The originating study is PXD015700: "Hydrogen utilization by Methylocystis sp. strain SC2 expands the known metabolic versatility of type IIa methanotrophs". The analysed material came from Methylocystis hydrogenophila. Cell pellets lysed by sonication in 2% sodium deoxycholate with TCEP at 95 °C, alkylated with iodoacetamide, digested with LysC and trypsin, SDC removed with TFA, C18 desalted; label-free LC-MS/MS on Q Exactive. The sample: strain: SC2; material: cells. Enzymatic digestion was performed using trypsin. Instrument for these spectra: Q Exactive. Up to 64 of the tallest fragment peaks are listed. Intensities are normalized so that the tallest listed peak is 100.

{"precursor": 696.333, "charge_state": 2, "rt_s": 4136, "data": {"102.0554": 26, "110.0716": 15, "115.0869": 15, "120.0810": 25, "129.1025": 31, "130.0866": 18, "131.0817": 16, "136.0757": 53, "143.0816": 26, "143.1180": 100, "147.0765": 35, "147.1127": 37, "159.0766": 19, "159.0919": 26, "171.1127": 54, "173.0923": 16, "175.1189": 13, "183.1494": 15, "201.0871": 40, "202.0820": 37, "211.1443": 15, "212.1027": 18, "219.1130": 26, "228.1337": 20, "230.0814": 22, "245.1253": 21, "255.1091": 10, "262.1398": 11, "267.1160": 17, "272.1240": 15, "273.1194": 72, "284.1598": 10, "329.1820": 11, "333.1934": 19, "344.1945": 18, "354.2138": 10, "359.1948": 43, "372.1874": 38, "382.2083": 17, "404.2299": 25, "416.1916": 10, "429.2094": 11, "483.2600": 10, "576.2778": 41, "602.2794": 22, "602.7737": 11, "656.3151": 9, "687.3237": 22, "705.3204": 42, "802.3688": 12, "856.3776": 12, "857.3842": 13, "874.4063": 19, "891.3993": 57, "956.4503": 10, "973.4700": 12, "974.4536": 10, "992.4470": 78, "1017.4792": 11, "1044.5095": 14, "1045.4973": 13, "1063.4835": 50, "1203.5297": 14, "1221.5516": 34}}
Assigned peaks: Imm-E = 102.0554 | y1-H2O = 129.1025 | y1-NH3 = 130.0866 | GT-CO internal = 131.0817 | a2 = 143.1180 | y1 = 147.1127 | GT internal = 159.0766 | Imm-W = 159.0919 | b2 = 171.1127 | TA internal = 173.0923 | b3 = 228.1337 | b4 = 329.1820 | y2 = 333.1934 | b5-H2O = 382.2083 | y3 = 404.2299 | b6-H2O = 483.2600 | y5 = 576.2778 | y11-H2O²⁺ = 602.2794 | parent-H2O²⁺ = 687.3237 | y6 = 705.3204 | y7 = 891.3993 | y8 = 992.4470 | y9 = 1063.4835 | y11 = 1221.5516
Top hit: GLGTATWEGDAWK (confidence 99%)
Calculated mass: 1390.6517 Da; Bonds covered: 10 of 12; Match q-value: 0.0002; Neutral mass: 1390.651 Da; Stretches of unproven order: G1-L2, G9-D10